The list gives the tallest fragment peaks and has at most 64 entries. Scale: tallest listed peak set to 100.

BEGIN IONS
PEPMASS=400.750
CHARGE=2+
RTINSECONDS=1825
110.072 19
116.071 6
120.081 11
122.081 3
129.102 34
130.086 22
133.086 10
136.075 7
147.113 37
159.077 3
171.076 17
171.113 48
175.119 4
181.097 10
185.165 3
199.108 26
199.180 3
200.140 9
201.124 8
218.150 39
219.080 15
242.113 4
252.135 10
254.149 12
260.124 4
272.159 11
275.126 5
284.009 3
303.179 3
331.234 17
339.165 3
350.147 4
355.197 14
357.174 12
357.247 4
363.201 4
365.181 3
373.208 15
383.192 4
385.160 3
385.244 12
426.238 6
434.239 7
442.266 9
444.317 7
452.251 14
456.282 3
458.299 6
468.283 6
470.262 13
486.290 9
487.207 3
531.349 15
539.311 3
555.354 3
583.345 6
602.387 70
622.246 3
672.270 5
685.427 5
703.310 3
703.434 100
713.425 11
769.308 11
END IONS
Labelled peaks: 147.11: y1+; 218.15: y2+; 331.23: y3+; 444.32: y4+; 531.35: y5+; 602.39: y6+; 703.43: y7+; 199.11: b2+; 357.17: b4+; 470.26: b5+; 583.35: b6+; 129.10: y1-H2O+; 130.09: y1-NH3+; 200.14: y2-H2O+; 201.12: y2-NH3+; 685.43: y7-H2O+; 181.10: b2-H2O+; 252.14: b3-H2O+; 339.17: b4-H2O+; 452.25: b5-H2O+; 171.11: a2+; 442.27: a5+; 159.08: internal-AS; 242.11: internal-TAS-H2O; 254.15: internal-ASL-H2O; 260.12: internal-TAS; 272.16: internal-ASL; 373.21: internal-TASL; 385.24: internal-ASLI
Match: PTASLIAK
Est. probability: 0.90
Mods: none; Formula: C36H65N9O11; Share of listed intensity explained: 72%; Neutral mass: 799.485 Da

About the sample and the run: Sample: Homo sapiens. The fragments were produced by HCD.